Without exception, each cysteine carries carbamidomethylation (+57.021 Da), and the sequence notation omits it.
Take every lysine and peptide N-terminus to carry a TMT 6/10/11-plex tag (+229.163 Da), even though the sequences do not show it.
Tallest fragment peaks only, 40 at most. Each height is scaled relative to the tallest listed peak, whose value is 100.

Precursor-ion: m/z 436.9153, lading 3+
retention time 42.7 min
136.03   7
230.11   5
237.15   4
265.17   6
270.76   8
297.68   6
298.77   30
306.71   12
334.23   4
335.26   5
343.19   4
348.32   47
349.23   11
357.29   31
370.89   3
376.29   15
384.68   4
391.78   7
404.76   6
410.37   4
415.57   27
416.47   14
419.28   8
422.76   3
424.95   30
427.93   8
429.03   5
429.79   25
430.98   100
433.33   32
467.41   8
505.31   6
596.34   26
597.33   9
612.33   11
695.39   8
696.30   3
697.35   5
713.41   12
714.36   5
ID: HSSATYGK (prob. 99%)
Molecular formula: C52[13C]8H95N13[15N]2O17 | Monoisotopic mass: 1307.7239 Da | Error: +0.1 ppm | Share of listed intensity explained: 72% | Protein match: Tyrosine-protein phosphatase non-receptor type 14 (PTPN14, Q15678) | Protein positions: 1030-1037 | Precursor neutral mass: 1307.724 Da | Residues the ladder does not order: H1-S3
Marked peaks: 376.29 y1, 433.33 y2, 596.34 y3, 298.77 y3^2+, 697.35 y4, 384.68 y5^2+, 612.33 b4, 306.71 b4^2+, 713.41 b5, 357.29 b5^2+, 467.41 b7^2+, 419.28 y6-H2O^2+, 297.68 b4-H2O^2+, 695.39 b5-H2O, 348.32 b5-H2O^2+, 429.79 b6-H2O^2+, 430.98 parent-H2O^3+, 136.03 Y immonium, 597.33 y3 13C, 696.30 b5-H2O 13C, 714.36 b5 13C

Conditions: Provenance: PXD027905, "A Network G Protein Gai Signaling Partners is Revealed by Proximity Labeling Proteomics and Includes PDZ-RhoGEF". The sample comes from Homo sapiens. The enzyme used for digestion was trypsin. Spectra from Orbitrap Fusion, fragmentation method CID. Low-resolution MS/MS; allow 0.5 m/z on fragment masses.